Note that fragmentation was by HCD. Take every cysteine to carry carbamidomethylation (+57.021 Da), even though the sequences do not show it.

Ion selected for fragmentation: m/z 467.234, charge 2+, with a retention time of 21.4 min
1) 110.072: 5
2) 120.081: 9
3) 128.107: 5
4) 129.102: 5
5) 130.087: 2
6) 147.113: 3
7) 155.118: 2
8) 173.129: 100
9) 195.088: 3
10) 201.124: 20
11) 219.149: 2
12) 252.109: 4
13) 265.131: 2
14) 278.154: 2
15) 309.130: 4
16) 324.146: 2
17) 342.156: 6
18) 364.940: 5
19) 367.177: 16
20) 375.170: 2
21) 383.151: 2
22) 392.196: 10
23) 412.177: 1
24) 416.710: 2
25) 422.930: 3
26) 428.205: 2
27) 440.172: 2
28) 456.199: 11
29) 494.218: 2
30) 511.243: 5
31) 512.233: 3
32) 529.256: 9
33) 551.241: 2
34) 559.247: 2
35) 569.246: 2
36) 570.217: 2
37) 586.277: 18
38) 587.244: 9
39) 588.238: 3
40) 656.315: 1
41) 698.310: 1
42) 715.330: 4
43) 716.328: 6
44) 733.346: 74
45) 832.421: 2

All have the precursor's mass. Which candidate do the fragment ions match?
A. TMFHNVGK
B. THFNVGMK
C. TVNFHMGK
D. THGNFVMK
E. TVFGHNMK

(E)
Count of matched b and y ions: 3 for A, 5 for B, 6 for C, 5 for D and 12 for E.

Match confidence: 0.99
Assignments: 110.072 imm H, 120.081 imm F, 129.102 y1-H2O, 130.087 y1-NH3, 147.113 y1, 173.129 a2, 195.088 int(GH), 201.124 b2, 252.109 int(HN), 265.131 y4(2+), 278.154 y2, 309.130 int(GHN), 342.156 int(FGH), 367.177 y6(2+), 375.170 y3-NH3, 383.151 int(HNM), 392.196 y3, 416.710 y7(2+), 440.172 int(GHNM), 456.199 int(FGHN), 511.243 y4-H2O, 512.233 y4-NH3, 529.256 y4, 569.246 y5-NH3, 586.277 y5, 656.315 b6, 733.346 y6, 832.421 y7